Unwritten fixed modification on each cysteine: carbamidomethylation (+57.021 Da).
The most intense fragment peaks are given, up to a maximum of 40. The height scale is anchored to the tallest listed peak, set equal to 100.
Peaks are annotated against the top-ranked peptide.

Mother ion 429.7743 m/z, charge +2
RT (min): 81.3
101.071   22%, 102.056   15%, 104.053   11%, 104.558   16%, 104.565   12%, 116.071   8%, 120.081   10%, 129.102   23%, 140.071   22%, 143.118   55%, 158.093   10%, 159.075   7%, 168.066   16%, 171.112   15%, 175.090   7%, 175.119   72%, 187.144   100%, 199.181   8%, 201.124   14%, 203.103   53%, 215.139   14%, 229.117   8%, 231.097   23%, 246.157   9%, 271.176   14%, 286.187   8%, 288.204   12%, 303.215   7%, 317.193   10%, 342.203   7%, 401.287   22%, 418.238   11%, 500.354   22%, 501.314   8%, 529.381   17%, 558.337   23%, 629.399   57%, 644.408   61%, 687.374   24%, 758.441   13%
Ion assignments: 175.119 -> y1 +R, 303.215 -> y2 +K, 529.381 -> y4 +LL, 644.408 -> y5 +D, 215.139 -> b2 +TL, 158.093 -> y1-NH3, 286.187 -> y2-NH3, 187.144 -> a2, 342.203 -> internal LDL
Possible sequences:
#1 TLDLLKR, probability 0.99
Modified residues: none | Error: +0.7 ppm | Explained intensity: 34% | Backbone bonds with an ion: 4 of 6 | From protein: Aspartokinase (L490_1512, A0ABR4R9W2) | Residues: 336-342 | Taxon: Bordetella bronchiseptica | Precursor neutral mass: 857.534 Da
Further peaks fit a co-eluting peptide: TEEVLLR (2+), giving 231.097 -> b2, 288.204 -> y2, 401.287 -> y3, 500.354 -> y4, 629.399 -> y5, 758.441 -> y6

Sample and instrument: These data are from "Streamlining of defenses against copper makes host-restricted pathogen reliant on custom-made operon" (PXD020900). The biological source of the sample is Bordetella bronchiseptica. Conditions of this sample: material: cells; medium: Stainer-Scholte medium. Protein cleavage by trypsin. Mass spectrometer: Q Exactive.